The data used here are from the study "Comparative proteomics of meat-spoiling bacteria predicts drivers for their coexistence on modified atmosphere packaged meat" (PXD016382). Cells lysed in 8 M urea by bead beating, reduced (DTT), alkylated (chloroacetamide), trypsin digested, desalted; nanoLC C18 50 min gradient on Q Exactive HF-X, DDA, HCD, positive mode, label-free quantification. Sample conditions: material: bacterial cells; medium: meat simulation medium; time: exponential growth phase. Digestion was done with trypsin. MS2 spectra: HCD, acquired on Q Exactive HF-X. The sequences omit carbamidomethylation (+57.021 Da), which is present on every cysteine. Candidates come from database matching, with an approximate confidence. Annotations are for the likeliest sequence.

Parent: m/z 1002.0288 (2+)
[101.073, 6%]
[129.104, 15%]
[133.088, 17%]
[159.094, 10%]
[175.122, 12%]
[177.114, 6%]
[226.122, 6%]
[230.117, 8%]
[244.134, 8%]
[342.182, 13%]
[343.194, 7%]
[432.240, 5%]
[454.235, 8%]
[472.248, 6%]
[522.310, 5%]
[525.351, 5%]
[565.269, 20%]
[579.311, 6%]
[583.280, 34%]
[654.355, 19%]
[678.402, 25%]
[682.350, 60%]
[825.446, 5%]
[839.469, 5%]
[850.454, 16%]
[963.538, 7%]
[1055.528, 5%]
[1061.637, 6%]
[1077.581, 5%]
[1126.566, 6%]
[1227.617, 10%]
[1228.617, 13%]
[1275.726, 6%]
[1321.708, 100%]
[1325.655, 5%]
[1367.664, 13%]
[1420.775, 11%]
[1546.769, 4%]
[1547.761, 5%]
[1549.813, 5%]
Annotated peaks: 175.122: y1 +R, 522.310: y4 +SFI, 678.402: y6 +GV, 850.454: y8 +GD, 963.538: y9 +I, 1077.581: y10 +N, 1321.708: y12 +PF, 1420.775: y13 +V, 1549.813: y14 +E, 839.469: y15++ +K, 454.235: b4, 583.280: b5 +E, 682.350: b6 +V, 1325.655: b12, 565.269: b5-H2O, 654.355: a6, 244.134: internal DK, 472.248: internal VDKE, 101.073: immonium Q
Putative peptide: [-17.0265]-QVDKEVPFNIGDGVSFIR
How sure: near certain
Modified residues: cyclisation to pyroglutamate on the N-terminus | Formula: C91H139N23O28 | Error: +13.5 ppm | Bond coverage: 10 of 17